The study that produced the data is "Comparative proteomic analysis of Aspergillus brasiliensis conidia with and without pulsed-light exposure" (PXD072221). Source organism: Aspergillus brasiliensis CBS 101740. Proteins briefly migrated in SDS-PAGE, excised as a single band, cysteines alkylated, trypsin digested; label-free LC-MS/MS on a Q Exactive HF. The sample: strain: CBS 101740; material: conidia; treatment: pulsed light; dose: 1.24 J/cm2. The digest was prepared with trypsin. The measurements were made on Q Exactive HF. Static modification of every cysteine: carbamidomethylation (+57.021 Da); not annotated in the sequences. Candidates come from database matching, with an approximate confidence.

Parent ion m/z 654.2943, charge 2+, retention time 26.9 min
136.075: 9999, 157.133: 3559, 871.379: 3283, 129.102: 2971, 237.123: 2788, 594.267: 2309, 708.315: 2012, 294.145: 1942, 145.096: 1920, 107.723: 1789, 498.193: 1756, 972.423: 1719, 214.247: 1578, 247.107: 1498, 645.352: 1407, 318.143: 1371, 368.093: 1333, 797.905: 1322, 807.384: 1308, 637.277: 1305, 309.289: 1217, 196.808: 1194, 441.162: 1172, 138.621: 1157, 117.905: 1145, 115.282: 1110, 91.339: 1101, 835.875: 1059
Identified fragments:
y1-H2O: 129.102
Imm-Y: 136.075
a2: 145.096
internal-VM[Oxidation]: 247.107
y2: 294.145
b3-H2O: 318.143
y5: 637.277
y6: 708.315
y7-CH4SO: 807.384
y7: 871.379
y8: 972.423
Peptide: ATYTYADEVM[Oxidation]K
ID confidence: very high
Modifications: oxidation on M10
Monoisotopic mass: 1306.5751 Da
Precursor mass error: -0.8 ppm
Backbone bonds with an ion: 5 of 10
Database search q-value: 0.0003
Source protein: Uncharacterized protein (ASPBRDRAFT_52813, A0A1L9UTF4)
Neutral mass: 1306.574 Da
Order not shown by the fragments: A1-Y3, D7-V9, M10-K11